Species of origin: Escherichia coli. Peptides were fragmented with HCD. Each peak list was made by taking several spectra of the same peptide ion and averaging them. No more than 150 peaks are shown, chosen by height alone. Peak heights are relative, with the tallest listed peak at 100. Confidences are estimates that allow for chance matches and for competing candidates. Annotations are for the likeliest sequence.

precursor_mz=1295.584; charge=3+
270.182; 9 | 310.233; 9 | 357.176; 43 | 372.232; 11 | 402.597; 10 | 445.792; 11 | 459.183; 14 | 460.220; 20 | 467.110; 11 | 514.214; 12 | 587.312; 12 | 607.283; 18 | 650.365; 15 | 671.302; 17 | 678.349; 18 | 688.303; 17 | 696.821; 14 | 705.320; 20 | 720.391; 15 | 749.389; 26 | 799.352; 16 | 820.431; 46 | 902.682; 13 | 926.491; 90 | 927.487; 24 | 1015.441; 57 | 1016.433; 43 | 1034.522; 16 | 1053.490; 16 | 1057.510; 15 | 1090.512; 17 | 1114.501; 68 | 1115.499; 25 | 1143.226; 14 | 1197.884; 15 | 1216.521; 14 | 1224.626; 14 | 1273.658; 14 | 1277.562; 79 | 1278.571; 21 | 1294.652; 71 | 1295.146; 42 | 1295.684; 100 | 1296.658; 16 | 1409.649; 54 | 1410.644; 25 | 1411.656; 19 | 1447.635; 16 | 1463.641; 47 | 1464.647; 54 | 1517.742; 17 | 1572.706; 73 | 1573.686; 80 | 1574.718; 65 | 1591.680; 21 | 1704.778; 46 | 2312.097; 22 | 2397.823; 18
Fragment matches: b3+ at 357.176; a6+ at 650.365; y5+ at 671.302; b6+ at 678.349; b13-H2O++ at 696.821; b7+ at 749.389; y6+ at 799.352; b8+ at 820.431; y8+ at 1015.441; y8+ M+1 at 1016.433; b10-H2O+ at 1034.522; y9+ at 1114.501; y9+ M+1 at 1115.499; y10+ at 1277.562; y10+ M+1 at 1278.571; y11+ at 1463.641; y11+ M+1 at 1464.647; b14+ at 1573.686; y12-NH3+ at 1574.718; y12+ at 1591.680; y13+ at 1704.778; y18+ at 2312.097
Sequence: INELAHAAMTN(+0.98)QDYPTFN(+0.98)FLQWYVSEQHEEEK
ID confidence: fairly high
Not ruled out: none in contention
Formula: C174H246N42O58S | Bond coverage: 13 of 31 | From protein: Bacterial non-heme ferritin (ftnA, P0A998) | Protein positions: 101-132 | Protein's organism: Escherichia coli | Order not fixed by the main ion series: I1-E3, L4-H6, M9-Y14, P15-F19, S25-E26, H28-K32